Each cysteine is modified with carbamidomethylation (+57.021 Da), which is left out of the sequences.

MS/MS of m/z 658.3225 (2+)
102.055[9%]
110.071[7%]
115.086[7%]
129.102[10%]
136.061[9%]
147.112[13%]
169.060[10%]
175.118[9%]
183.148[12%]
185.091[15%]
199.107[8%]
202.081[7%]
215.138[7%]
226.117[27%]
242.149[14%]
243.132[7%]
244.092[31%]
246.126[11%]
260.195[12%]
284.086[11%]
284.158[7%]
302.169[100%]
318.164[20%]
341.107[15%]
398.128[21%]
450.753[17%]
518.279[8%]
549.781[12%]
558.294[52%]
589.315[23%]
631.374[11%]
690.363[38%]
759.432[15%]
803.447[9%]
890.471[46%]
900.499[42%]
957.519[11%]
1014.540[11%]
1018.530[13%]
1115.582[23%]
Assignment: EGDGGPLTAEELK (prob. 0.99)
Chemical formula: C55H90N14O23
Monoisotopic mass: 1314.6303 Da
Precursor error: +0.1 ppm
Backbone bonds with an ion: 9 of 12
Protein: Band 4.1-like protein 1 (LOC116288924, A0A6P8HGD4)
Observed mass: 1314.630 Da
Cleavage: one end was not made by the enzyme
Marked peaks: 147.112 y1, 260.195 y2, 518.279 y4, 589.315 y5, 690.363 y6, 803.447 y7, 900.499 y8, 450.753 y8(2+), 957.519 y9, 1014.540 y10, 129.102 y1-18, 169.060 b2-18, 284.086 b3-18, 341.107 b4-18, 398.128 b5-18, 102.055 a1

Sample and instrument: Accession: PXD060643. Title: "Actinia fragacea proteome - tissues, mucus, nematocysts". The biological source of the sample is Actinia fragacea. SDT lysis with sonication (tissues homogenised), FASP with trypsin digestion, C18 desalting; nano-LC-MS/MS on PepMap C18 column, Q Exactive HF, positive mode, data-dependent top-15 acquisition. Sample details: extract: SDT buffer protein extract, trypsin digest. Peptides were produced with trypsin as the protease. Instrument used: Q Exactive HF.